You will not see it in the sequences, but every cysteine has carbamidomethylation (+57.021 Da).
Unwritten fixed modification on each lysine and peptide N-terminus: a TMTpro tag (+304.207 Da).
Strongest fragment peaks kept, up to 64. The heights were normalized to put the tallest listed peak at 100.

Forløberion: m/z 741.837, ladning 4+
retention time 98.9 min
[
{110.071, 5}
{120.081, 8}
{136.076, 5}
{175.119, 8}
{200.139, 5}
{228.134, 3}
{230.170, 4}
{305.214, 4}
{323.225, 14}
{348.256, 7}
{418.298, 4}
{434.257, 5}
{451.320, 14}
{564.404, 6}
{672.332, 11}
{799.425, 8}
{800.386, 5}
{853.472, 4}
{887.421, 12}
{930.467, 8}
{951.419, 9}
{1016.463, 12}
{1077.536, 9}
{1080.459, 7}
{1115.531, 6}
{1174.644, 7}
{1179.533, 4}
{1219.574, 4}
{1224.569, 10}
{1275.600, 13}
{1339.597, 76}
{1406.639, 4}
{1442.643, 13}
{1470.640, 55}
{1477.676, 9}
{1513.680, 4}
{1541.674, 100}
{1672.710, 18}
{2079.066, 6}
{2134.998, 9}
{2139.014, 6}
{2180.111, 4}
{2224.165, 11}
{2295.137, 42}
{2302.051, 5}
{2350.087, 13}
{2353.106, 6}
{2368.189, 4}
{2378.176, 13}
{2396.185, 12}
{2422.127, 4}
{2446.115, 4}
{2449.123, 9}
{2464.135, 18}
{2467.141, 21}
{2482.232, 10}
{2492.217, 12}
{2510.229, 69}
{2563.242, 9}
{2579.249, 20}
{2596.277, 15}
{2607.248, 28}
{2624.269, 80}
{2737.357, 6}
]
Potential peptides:
1) ELHDMFM[Oxidation]DMAMLVESQGEM[Oxidation]IDR (confidence 98%)
PTMs: oxidation on M7 and oxidation on M19
Calculated mass: 2963.3168 Da
Intensity explained: 45%
Bonds covered: 13 of 21
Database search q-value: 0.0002
Observed mass: 2963.319 Da
Residues whose order the peaks leave open: L2-D4, S15-D21
Fragment matches:
y1	175.119
y8	951.419
y9	1080.459
y10	1179.533
b1	434.257
b4	799.425
b5	930.467
b6	1077.536
b7	1224.569
b8	1339.597
b9	1470.640
b10	1541.674
b11	1672.710
y6-CH4SO	672.332
y7-CH4SO	800.386
y8-CH4SO	887.421
y9-CH4SO	1016.463
y10-CH4SO	1115.531
y12-NH3	1406.639
y13-NH3	1477.676
b8-CH4SO	1275.600
a9	1442.643
a10	1513.680
imm. H	110.071
imm. F	120.081
whole tag	305.214

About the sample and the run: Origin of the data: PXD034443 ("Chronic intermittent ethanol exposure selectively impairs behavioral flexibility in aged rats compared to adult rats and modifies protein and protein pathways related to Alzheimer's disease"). The origin of the sample is Rattus norvegicus. Recorded for this sample: material: hippocampus; time: aged (70 weeks old at start); tmt mix: ethanol gavage and water gavage rats; fraction: 21. enzyme=trypsin. The mass spectrometer was Q Exactive HF.